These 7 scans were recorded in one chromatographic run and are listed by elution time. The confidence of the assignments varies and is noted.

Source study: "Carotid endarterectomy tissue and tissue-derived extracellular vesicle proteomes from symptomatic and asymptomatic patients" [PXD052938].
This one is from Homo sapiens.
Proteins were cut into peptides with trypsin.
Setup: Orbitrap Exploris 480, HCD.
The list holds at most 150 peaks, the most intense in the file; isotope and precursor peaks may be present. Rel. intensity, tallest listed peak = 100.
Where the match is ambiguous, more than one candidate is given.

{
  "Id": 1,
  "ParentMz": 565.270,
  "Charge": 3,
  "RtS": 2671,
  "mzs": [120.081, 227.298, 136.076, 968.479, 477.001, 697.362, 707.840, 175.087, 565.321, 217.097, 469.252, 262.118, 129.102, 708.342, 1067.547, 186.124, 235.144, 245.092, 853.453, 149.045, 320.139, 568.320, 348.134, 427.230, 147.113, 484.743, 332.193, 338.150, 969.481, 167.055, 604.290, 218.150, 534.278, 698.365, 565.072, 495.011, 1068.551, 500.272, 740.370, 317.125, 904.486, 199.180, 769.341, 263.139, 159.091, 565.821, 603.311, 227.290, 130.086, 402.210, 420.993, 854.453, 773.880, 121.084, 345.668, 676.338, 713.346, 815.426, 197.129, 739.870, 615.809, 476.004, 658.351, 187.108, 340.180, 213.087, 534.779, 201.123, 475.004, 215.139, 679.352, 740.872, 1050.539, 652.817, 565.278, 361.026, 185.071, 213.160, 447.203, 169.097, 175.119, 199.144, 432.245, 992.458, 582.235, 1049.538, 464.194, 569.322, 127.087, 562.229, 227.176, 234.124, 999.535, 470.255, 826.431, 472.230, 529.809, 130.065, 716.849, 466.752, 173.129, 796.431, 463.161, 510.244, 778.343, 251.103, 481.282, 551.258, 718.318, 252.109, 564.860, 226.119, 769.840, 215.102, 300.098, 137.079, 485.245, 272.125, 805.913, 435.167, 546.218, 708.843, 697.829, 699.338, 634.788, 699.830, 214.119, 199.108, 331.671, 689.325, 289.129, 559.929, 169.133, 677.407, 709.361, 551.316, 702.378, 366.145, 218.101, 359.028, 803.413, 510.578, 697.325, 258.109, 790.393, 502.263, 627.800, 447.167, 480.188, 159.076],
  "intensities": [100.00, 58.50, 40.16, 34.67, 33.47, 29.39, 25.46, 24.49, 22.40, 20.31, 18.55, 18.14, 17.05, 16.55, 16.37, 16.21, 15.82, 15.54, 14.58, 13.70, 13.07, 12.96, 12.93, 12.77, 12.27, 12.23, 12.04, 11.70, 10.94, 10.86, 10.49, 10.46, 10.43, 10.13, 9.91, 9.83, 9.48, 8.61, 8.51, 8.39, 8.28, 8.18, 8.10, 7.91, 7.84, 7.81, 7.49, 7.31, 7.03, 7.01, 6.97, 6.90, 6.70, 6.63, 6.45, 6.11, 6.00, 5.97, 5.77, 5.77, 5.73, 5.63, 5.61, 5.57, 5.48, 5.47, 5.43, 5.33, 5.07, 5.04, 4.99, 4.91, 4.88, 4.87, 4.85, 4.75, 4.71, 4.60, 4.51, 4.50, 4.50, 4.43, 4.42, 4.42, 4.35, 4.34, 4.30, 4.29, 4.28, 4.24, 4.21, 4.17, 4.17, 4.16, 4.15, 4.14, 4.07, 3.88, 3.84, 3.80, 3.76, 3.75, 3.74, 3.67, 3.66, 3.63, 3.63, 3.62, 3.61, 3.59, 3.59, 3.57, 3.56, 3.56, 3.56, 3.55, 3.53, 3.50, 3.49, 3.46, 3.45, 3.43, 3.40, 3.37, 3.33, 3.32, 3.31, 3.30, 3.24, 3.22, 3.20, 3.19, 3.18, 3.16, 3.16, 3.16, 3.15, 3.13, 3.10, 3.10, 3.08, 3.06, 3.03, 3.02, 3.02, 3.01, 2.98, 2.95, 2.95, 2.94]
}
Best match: FNW(ox)YVDGVEVHNAK
Probability correct: 0.90
Alternative assignments: n/a
PTMs: oxidation on W3
Cleavages seen: 12 of 13
Peak labels: F immonium (120.081), F immonium iso1 (121.084), y1-H2O (129.102), y1-NH3 (130.086), Y immonium (136.076), Y immonium iso1 (137.079), y1 (147.113), W immonium (159.091), internal VD-CO (187.108), y2-NH3 (201.123), internal VD (215.102), y2 (218.150), a2 (234.124), internal YV-CO (235.144), b2-NH3 (245.092), internal HN (252.109), b2 (262.118), internal YV (263.139), internal VDG (272.125), internal NW(ox)-CO (289.129), internal NW(ox) (317.125), y3 (332.193), internal W(ox)Y-CO (338.150), y6-H2O++ (340.180), internal W(ox)Y (366.145), y8++ (427.230), b3-NH3 (447.167), b3 (464.194), y4 (469.252), y4 iso1 (470.255), internal NW(ox)Y (480.188), y9++ (484.743), y9++ iso1 (485.245), y10++ (534.278), y10++ iso1 (534.779), y5 (568.320), y5 iso1 (569.322), y11++ (615.809), y6-H2O (679.352), y6 (697.362), y6 iso1 (698.365), y12-H2O++ (707.840), y12-H2O++ iso1 (708.342), y12-H2O++ iso2 (708.843), y12++ (716.849), y7 (796.431), y8 (853.453), y8 iso1 (854.453), y9 (968.479), y9 iso1 (969.481), y10-H2O (1049.538), y10-H2O iso1 (1050.539), y10 (1067.547), y10 iso1 (1068.551)

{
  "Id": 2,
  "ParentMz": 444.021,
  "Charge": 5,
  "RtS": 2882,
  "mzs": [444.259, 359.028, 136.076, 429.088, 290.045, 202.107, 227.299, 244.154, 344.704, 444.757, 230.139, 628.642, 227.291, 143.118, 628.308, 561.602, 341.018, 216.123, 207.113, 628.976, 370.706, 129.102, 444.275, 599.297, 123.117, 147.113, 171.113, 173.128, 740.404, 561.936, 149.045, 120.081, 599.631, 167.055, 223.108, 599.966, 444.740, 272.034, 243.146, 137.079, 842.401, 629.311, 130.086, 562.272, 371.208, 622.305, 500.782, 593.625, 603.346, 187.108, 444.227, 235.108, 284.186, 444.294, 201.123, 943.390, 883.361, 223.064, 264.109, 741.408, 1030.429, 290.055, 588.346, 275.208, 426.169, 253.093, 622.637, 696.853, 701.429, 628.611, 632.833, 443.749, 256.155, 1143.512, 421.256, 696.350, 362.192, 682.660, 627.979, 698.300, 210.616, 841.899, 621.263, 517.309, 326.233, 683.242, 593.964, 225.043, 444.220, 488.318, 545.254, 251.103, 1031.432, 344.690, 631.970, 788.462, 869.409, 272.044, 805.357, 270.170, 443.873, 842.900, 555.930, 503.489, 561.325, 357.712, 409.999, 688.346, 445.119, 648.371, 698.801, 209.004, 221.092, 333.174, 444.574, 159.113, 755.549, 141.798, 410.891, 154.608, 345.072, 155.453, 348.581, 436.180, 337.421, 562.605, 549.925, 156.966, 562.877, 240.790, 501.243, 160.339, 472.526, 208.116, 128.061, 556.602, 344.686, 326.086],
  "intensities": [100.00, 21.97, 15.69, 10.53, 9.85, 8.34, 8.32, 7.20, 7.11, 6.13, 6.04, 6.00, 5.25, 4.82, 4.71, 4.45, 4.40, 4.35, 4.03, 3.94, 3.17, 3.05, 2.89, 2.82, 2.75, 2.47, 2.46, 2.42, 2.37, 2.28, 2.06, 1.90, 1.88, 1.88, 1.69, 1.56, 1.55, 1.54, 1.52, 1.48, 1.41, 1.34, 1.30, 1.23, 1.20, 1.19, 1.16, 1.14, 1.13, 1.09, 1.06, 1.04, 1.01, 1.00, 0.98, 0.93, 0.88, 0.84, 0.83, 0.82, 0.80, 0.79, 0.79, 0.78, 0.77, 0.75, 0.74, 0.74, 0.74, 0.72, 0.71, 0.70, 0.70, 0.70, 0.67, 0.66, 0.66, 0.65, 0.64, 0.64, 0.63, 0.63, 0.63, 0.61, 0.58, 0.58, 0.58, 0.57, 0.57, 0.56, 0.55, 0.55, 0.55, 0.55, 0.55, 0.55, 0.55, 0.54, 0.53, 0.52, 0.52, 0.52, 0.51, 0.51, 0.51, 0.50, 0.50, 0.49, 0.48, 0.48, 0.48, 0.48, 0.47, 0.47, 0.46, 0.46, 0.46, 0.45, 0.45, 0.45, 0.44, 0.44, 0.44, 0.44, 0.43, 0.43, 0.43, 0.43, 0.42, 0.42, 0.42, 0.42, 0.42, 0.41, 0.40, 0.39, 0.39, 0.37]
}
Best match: VAYSLN(-nh3)GHEFDFIHDVNKK
Probability correct: 0.70
Alternative assignments: n/a
Peak labels: F immonium (120.081), y1-H2O (129.102), y1-NH3 (130.086), Y immonium (136.076), Y immonium iso1 (137.079), a2 (143.118), y1 (147.113), b2 (171.113), y2 (275.208), y6-NH3++ (362.192), y6++ (370.706), y6++ iso1 (371.208), y17^5 (409.999), y4 (488.318), y8++ (500.782), y14+++ (561.602), y14+++ iso1 (561.936), y14+++ iso2 (562.272), y14+++ iso3 (562.605), y15+++ (599.297), y15+++ iso1 (599.631), y15+++ iso2 (599.966), y5 (603.346), y16+++ (628.308), y16+++ iso1 (628.642), y16+++ iso2 (628.976), y16+++ iso3 (629.311), y17+++ (682.660), y11++ (696.350), y11++ iso1 (696.853), y6 (740.404), y6 iso1 (741.408), y14++ (841.899)

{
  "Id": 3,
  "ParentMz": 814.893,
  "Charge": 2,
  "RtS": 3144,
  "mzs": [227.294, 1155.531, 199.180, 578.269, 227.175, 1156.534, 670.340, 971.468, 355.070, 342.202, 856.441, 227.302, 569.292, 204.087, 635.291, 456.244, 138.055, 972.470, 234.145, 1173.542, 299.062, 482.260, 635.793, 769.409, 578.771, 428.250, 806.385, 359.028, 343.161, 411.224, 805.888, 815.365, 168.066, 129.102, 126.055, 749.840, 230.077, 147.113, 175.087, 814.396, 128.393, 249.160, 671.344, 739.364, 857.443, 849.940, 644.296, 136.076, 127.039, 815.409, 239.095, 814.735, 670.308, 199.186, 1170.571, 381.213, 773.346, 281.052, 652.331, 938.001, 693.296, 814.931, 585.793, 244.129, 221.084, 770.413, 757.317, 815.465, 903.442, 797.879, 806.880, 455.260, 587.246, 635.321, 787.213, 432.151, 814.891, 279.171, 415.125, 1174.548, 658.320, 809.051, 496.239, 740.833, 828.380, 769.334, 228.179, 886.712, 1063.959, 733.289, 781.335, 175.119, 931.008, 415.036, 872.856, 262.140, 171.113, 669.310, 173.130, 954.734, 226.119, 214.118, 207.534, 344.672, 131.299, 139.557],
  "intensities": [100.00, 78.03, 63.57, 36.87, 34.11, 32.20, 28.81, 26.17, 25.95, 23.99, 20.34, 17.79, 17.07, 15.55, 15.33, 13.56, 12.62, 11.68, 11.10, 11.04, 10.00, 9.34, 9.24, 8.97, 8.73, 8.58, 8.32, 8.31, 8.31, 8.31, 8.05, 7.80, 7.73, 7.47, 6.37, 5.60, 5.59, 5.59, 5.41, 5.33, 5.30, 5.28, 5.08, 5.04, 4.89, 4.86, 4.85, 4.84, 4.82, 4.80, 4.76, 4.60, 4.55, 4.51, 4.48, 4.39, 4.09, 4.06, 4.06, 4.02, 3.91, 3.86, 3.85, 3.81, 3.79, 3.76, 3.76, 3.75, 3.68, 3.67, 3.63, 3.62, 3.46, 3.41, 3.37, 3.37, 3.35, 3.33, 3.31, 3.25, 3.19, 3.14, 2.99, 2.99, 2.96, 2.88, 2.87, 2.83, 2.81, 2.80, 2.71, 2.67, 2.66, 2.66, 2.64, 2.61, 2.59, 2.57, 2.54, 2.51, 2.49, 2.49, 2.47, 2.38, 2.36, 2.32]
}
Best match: LLDNW(ox)DSVTSTFSK
Probability correct: 0.90
Alternative assignments: n/a
PTMs: oxidation on W5
Cleavages seen: 12 of 13
Peak labels: y1-H2O (129.102), y1 (147.113), a2 (199.180), b2 (227.175), b2 iso1 (228.179), internal DN (230.077), y2 (234.145), b3 (342.202), internal LDN (343.161), y3 (381.213), a4 (428.250), internal DNW(ox) (432.151), b4 (456.244), y4 (482.260), y5 (569.292), y10-H2O++ (578.269), y10-H2O++ iso1 (578.771), y11-H2O++ (635.291), y11-H2O++ iso1 (635.793), y11++ (644.296), y6-H2O (652.331), b5 (658.320), y6 (670.340), y6 iso1 (671.344), y12-NH3++ (693.296), y13-NH3++ (749.840), y7 (769.409), y7 iso1 (770.413), b6 (773.346), precursor-H2O++ (805.888), precursor-H2O++ iso1 (806.385), precursor-H2O++ iso2 (806.880), precursor++ (814.891), y8 (856.441), y8 iso1 (857.443), y9 (971.468), y9 iso1 (972.470), y10-H2O (1155.531), y10-H2O iso1 (1156.534), y10 (1173.542), y10 iso1 (1174.548)

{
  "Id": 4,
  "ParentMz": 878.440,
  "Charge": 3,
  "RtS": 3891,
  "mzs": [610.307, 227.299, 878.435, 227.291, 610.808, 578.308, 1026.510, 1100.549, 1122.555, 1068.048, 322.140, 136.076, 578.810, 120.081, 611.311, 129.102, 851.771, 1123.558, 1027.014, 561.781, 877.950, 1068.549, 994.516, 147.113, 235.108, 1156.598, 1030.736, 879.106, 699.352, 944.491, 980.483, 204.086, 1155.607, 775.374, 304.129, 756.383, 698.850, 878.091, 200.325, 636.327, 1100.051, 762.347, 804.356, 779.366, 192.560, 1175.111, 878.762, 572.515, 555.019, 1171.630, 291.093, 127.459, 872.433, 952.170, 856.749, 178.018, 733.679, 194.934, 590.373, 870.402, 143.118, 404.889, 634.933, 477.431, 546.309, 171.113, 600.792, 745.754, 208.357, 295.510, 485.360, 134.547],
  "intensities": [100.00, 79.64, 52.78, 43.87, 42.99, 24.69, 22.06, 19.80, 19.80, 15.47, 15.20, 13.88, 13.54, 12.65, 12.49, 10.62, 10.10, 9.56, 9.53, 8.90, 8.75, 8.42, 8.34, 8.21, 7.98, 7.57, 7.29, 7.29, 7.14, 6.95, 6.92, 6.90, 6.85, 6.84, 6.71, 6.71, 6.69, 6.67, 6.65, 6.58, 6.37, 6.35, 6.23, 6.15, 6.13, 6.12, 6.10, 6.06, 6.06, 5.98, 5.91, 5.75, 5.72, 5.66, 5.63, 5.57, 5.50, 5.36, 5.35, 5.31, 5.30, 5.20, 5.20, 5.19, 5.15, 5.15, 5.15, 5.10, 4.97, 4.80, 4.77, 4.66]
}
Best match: YGTLFTM(ox)DRVLTPPMGTVM(diox)DVLK
Probability correct: 0.20
Alternative assignments: YGTLFTM(ox)DRVLTPPM(diox)GTVMDVLK, probability 0.15
The doubt is over which residue is modified.
Peak labels for the first candidate: F immonium (120.081), y1-H2O (129.102), Y immonium (136.076), y1 (147.113), b3-H2O (304.129), b3 (322.140), y10++ (561.781), b10++ (600.792), y11++ (610.307), y11++ iso1 (610.808), y11++ iso2 (611.311), b12-H2O++ (698.850), b12-H2O++ iso1 (699.352), b13++ (756.383), precursor-H2O+++ (872.433), precursor+++ (878.435), precursor+++ iso1 (878.762), y18-CH4SO++ (994.516), y18++ (1026.510), y18++ iso1 (1027.014), y19-CH4SO++ (1068.048), y19-CH4SO++ iso1 (1068.549), y19++ (1100.051), y10 (1122.555), y10 iso1 (1123.558), y20++ (1156.598)

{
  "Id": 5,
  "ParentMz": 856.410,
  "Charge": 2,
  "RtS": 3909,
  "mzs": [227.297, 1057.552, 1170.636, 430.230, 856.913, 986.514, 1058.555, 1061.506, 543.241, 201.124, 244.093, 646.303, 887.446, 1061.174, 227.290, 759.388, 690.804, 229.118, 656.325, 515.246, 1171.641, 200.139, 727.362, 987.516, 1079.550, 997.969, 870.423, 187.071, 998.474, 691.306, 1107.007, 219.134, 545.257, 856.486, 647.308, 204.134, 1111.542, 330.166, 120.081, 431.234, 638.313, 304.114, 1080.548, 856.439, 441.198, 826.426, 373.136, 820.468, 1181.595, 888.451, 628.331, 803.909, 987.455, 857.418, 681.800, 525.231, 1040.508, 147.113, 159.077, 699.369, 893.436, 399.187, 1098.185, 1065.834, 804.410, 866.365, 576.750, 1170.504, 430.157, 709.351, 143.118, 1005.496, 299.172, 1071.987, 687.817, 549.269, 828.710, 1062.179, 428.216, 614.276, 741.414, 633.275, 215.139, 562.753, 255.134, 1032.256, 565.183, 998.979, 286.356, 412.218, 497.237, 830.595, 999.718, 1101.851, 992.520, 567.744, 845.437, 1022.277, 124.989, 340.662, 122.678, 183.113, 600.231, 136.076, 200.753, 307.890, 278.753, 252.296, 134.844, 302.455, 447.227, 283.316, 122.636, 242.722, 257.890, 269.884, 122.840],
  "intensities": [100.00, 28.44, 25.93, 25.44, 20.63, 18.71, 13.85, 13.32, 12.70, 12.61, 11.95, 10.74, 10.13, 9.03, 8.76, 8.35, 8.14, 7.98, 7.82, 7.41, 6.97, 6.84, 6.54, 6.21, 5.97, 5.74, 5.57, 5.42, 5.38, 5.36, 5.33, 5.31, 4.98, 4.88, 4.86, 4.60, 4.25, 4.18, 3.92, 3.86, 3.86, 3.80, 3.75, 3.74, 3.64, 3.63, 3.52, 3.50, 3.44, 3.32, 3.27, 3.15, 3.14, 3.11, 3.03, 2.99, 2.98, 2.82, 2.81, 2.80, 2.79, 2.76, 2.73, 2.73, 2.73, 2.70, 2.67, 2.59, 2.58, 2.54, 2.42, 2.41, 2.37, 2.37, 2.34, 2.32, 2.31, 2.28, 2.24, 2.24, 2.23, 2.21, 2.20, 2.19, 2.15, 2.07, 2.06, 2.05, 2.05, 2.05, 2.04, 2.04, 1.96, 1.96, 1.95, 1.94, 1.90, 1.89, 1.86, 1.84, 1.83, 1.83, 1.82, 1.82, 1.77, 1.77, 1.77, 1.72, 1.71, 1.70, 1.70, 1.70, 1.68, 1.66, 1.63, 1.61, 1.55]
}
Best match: DITSDTSGDFRNALLS
Probability correct: 0.85
Alternative assignments: n/a
PTMs: none
Cleavages seen: 7 of 15
Peak labels: F immonium (120.081), a2 (201.124), y2 (219.134), b2 (229.118), b3 (330.166), b4-H2O (399.187), b6 (633.275), b13-H2O++ (681.800), b13++ (690.804), b13++ iso1 (691.306), y7 (820.468), y9 (992.520), y10 (1079.550), y10 iso1 (1080.548)

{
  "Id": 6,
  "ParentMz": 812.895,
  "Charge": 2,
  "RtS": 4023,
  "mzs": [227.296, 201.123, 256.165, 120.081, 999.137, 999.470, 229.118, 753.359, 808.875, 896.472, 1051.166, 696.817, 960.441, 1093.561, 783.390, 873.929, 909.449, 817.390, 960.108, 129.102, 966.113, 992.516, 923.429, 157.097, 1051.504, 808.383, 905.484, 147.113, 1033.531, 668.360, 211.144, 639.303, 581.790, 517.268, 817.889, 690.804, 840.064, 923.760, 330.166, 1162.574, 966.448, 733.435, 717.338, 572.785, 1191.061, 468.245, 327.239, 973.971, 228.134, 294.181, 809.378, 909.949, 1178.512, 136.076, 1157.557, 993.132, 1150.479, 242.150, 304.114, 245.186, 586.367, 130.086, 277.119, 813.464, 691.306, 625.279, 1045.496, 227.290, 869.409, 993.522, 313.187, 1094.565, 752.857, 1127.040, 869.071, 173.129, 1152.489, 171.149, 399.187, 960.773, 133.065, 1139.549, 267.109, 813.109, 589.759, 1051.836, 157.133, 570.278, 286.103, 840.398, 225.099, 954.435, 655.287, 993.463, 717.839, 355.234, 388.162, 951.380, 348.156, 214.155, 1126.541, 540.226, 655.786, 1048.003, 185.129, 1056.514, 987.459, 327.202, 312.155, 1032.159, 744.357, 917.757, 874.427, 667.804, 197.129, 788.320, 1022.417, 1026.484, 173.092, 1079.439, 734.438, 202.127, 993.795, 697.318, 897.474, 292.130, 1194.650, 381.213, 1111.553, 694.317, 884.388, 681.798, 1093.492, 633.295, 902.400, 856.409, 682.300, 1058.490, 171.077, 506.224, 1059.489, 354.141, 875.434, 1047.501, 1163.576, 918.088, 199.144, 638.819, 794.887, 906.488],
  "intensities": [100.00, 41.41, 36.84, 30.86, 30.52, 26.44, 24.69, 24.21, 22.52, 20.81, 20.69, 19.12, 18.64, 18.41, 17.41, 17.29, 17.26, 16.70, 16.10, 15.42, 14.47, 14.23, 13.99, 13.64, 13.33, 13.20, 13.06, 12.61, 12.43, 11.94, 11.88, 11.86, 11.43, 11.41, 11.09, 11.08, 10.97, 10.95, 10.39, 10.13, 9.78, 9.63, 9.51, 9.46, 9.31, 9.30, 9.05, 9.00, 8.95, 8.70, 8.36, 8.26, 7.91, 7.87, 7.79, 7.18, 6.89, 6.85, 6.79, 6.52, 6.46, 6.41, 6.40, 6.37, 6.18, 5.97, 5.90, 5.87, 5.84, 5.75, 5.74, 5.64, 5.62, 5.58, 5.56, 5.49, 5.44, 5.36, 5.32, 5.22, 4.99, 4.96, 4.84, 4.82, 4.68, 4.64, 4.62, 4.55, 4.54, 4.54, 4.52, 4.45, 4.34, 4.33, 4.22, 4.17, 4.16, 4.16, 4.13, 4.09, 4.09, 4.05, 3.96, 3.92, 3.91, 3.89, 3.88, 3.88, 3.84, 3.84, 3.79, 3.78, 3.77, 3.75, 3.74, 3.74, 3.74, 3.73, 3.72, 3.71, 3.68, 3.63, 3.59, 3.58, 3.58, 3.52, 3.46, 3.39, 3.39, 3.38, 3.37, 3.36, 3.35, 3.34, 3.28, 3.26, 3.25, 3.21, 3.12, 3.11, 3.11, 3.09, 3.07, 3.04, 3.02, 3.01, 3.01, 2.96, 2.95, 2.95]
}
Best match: DITSDTSGDFRNALL
Probability correct: 0.99
Alternative assignments: n/a
PTMs: none
Cleavages seen: 9 of 14
Peak labels: F immonium (120.081), a2 (201.123), a2 iso1 (202.127), b2 (229.118), y2 (245.186), b3-H2O (312.155), b3 (330.166), b4-H2O (399.187), y5 (586.367), y12-H2O++ (639.303), b12++ (655.287), b12++ iso1 (655.786), b13-H2O++ (681.798), b13-H2O++ iso1 (682.300), b13++ (690.804), b13++ iso1 (691.306), y6 (733.435), y6 iso1 (734.438), y8 (905.484), y8 iso1 (906.488), y9 (992.516), y9 iso1 (993.522), y10 (1093.561), y10 iso1 (1094.565)

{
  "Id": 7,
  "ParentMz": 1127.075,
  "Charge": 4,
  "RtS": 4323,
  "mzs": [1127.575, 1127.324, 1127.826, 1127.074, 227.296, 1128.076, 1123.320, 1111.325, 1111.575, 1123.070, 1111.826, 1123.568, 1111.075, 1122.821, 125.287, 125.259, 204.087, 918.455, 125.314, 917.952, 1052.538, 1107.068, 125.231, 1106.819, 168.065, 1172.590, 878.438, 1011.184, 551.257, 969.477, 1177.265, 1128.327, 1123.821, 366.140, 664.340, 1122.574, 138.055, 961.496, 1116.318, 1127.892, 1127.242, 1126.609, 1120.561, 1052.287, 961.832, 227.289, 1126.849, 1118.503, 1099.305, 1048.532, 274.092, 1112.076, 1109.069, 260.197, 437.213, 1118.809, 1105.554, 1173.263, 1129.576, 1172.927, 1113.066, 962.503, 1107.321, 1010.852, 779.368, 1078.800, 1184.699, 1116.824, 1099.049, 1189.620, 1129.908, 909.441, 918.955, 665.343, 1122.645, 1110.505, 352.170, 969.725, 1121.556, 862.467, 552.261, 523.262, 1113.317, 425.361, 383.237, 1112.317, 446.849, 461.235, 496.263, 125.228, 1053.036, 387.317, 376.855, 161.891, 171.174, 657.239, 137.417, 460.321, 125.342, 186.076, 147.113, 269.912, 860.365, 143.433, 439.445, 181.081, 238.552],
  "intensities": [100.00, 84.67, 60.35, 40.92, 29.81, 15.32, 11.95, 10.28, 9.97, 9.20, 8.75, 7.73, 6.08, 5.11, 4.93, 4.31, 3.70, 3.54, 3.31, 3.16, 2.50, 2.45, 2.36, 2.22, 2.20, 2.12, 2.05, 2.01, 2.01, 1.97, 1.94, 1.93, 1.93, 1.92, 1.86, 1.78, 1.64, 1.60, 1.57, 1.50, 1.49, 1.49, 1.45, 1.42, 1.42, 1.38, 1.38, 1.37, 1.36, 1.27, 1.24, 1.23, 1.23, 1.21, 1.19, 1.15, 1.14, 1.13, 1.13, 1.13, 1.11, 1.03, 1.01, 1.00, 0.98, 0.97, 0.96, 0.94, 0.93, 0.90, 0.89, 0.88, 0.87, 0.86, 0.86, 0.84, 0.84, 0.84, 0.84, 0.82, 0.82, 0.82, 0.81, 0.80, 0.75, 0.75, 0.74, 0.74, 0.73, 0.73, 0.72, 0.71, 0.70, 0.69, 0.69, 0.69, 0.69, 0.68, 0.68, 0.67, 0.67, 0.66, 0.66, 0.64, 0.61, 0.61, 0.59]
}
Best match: LGEHNIDVLEGNE(me)QFINAAKIITHPNFNGNTLDNDIM(ox)LIK
Probability correct: 0.20
Alternative assignments: LGEHNIDVLEGNEQFINAAK(me)IITHPNFNGNTLDNDIM(ox)LIK, probability 0.10
The doubt is over which residue is modified.
Peak labels for the first candidate: y1 (147.113), y2 (260.197), b4 (437.213), b9++ (496.263), a5 (523.262), b5 (551.257), b5 iso1 (552.261), b6 (664.340), b6 iso1 (665.343), b7 (779.368), y7 (862.467), b8 (878.438), y16-NH3++ (909.441), y16++ (917.952), y16++ iso1 (918.455), y16++ iso2 (918.955), b26+++ (961.496), b26+++ iso1 (961.832), b28+++ (1048.532), y37++++ (1052.287), y37++++ iso1 (1052.538), b30+++ (1105.554), precursor-CH4SO++++ (1111.075), precursor-CH4SO++++ iso1 (1111.325), precursor-CH4SO++++ iso2 (1111.575), precursor-CH4SO++++ iso3 (1111.826), b10 (1120.561), b10 iso1 (1121.556), precursor-H2O++++ (1122.574), precursor-NH3++++ (1122.821), precursor-NH3++++ iso1 (1123.070), precursor-NH3++++ iso2 (1123.320), precursor-NH3++++ iso3 (1123.568), precursor++++ (1127.074), precursor++++ iso1 (1127.324), precursor++++ iso2 (1127.575), precursor++++ iso3 (1127.826)